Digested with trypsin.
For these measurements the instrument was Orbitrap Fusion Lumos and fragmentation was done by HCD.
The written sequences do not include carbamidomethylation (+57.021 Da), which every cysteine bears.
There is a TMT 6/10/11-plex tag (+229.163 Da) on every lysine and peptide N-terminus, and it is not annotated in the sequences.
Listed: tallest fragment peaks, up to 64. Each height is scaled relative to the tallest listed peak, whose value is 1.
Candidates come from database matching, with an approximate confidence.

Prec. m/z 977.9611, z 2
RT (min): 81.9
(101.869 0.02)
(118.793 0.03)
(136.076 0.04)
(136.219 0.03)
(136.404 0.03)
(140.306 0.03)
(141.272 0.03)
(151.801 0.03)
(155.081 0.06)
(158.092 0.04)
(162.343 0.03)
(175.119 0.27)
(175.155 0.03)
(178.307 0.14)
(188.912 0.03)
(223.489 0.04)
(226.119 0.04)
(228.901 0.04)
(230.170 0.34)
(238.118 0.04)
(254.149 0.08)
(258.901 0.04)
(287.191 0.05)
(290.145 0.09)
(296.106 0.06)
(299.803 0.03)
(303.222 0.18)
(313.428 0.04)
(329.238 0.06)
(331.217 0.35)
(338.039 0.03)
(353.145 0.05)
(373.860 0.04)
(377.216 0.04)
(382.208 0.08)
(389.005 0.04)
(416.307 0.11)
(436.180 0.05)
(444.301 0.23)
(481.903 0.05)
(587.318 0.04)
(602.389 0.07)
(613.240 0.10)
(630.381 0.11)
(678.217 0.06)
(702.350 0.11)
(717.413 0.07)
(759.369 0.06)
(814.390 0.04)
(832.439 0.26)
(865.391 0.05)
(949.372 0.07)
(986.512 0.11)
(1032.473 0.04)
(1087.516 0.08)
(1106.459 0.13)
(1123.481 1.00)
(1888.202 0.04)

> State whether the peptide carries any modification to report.
No modification to report.

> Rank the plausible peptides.
TLWSDPGVQECYDR 0.99

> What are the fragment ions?
y1 +R	175.119
y2 +D	290.145
y4 +CY	613.240
y9	1123.481
b1 +T	331.217
b2 +L	444.301
b3 +W	630.381
b4 +S	717.413
b5 +D	832.439
b7 +PG	986.512
y1-NH3	158.092
y3-NH3	436.180
y9-NH3	1106.459
a1	303.222
a2	416.307
a3	602.389
PG internal	155.081
PGV internal	254.149
PGVQ internal	382.208
imm Y	136.076
whole tag	230.170

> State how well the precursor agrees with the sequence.
The computed m/z is 977.9620; the error is therefore -0.9 ppm.

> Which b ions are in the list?
b1, b2, b3, b4, b5 and b7.

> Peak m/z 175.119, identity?
Peak m/z 175.119 -> y1: the last residue (R), charge 1+.

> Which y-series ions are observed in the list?
y1, y2, y4 and y9.